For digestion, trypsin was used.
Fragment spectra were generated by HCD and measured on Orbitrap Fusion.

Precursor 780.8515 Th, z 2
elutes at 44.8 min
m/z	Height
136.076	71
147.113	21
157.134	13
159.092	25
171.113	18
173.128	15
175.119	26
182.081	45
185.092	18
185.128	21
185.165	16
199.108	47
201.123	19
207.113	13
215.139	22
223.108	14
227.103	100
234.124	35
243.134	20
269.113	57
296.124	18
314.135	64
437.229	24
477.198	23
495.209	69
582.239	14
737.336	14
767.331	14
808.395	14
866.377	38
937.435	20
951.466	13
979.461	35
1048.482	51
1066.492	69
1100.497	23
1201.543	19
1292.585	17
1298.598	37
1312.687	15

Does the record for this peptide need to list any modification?
No, none to report.

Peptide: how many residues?
13 residues long.

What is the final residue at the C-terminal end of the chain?
Tyrosine, written Y.

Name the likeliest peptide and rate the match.
WLHGNEELSPESY - 0.99

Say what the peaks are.
y1: 182.081
y2: 269.113
y4: 495.209
y5: 582.239
b3: 437.229
b6: 737.336
b7: 866.377
b8: 979.461
b9: 1066.492
b11: 1292.585
y4-H2O: 477.198
b9-H2O: 1048.482
a8: 951.466
int. LS-CO: 173.128
int. SP: 185.092
int. PE-CO: 199.108
int. LS: 201.123
int. EL-CO: 215.139
int. PE: 227.103
int. EL: 243.134
int. SPE-H2O: 296.124
int. SPE: 314.135
Y immonium: 136.076
W immonium: 159.092

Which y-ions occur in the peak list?
y1, y2, y4 and y5.

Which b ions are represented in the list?
b3, b6, b7, b8, b9 and b11.

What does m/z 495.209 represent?
It is y4 at m/z 495.209: the last 4 residues (PESY), charge 1+.

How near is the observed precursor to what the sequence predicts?
Calc. m/z 780.8519, error -0.5 ppm.